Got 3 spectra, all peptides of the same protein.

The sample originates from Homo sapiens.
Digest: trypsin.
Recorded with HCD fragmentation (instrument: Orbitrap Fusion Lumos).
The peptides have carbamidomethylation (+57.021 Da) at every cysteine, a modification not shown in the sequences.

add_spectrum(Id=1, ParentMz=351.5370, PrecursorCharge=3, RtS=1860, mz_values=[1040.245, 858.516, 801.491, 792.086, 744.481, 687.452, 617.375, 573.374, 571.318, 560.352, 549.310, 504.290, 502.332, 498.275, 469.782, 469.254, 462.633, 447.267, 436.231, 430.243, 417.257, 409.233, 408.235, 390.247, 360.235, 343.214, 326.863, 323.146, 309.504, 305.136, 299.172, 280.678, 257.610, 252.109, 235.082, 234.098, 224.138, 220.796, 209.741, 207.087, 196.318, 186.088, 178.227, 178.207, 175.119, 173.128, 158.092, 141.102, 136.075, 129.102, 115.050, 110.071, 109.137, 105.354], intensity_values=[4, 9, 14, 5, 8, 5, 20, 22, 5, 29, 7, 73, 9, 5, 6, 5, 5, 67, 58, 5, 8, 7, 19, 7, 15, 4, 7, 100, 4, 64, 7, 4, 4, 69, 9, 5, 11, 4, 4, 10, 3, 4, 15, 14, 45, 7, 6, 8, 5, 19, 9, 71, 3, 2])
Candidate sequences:
1. HNALLSK[+114.0429]R | 0.99
Ion assignments: {"323.15": "b3", "504.29": "y3", "110.07": "imm H", "252.11": "b2", "305.14": "b3-H2O", "436.23": "b4", "175.12": "y1", "617.38": "y4", "408.24": "a4", "801.49": "y6", "235.08": "b2-NH3", "417.26": "y2", "299.17": "internal NAL", "549.31": "b5", "158.09": "y1-NH3", "234.10": "b2-H2O", "186.09": "internal NA"}

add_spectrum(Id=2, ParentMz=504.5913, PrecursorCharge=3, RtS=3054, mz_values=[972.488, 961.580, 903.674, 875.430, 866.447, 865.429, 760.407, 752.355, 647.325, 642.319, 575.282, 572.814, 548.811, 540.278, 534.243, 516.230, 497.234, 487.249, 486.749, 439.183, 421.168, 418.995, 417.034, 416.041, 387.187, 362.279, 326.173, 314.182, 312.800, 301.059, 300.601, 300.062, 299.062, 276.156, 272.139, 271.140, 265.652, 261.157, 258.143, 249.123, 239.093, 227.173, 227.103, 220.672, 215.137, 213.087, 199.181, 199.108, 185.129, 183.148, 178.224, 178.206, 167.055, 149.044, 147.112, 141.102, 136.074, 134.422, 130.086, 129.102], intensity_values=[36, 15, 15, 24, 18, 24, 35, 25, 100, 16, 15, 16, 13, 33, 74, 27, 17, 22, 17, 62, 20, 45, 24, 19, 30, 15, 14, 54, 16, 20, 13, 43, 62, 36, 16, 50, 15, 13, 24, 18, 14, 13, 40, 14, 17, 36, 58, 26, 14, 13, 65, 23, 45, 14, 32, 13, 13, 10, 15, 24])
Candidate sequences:
1. AK[+114.0429]PEPDILEEEK | 0.99
Ion assignments: {"647.33": "y5", "534.24": "y4", "439.18": "internal PEPD", "314.18": "b2", "276.16": "y2", "972.49": "y8", "760.41": "y6", "540.28": "b4", "147.11": "y1", "387.19": "y3-H2O", "516.23": "y4-H2O", "752.36": "b6", "865.43": "b7", "875.43": "y7", "258.14": "y2-H2O", "129.10": "y1-H2O", "486.75": "y8++", "130.09": "y1-NH3", "326.17": "internal PDI"}

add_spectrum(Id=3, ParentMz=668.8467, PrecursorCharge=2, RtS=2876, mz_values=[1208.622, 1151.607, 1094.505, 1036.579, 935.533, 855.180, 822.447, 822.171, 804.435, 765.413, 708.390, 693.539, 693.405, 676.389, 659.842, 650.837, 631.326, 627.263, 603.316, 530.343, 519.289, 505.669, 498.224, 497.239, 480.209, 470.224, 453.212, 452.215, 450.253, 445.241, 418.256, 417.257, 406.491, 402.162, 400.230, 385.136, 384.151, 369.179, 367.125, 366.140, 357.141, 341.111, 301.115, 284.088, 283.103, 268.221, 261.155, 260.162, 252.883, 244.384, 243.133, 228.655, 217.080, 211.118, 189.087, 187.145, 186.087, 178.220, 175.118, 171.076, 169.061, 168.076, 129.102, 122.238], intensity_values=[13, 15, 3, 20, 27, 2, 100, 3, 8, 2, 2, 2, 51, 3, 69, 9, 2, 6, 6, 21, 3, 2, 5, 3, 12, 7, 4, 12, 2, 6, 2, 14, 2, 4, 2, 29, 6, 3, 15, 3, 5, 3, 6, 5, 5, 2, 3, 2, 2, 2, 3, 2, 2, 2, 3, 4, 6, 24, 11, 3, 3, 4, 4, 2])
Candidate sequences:
1. QGDTIEYLK[+114.0429]R | 0.99
Ion assignments: {"822.45": "y5", "659.84": "parent-H2O++", "693.41": "y4", "385.14": "b4-NH3", "935.53": "y6", "530.34": "y3", "1036.58": "y7", "1151.61": "y8", "417.26": "y2", "1208.62": "y9", "175.12": "y1", "804.44": "y5-H2O", "384.15": "b4-H2O", "627.26": "b6-NH3", "186.09": "b2", "301.12": "b3", "498.22": "b5-NH3", "284.09": "b3-NH3", "283.10": "b3-H2O", "402.16": "b4", "168.08": "b2-H2O", "169.06": "b2-NH3", "243.13": "internal IE", "189.09": "internal DT-CO", "497.24": "b5-H2O", "519.29": "internal YLK[+114.0429]", "217.08": "internal DT", "400.23": "y2-NH3"}

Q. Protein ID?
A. Transmembrane protein 192 (TMEM192, Q8IY95).

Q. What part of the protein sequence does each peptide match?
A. AKPEPDILEEEK (200-211), QGDTIEYLKR (238-247), HNALLSKR (248-255).

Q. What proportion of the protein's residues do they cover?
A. A total of 30 of 271 residues (11%).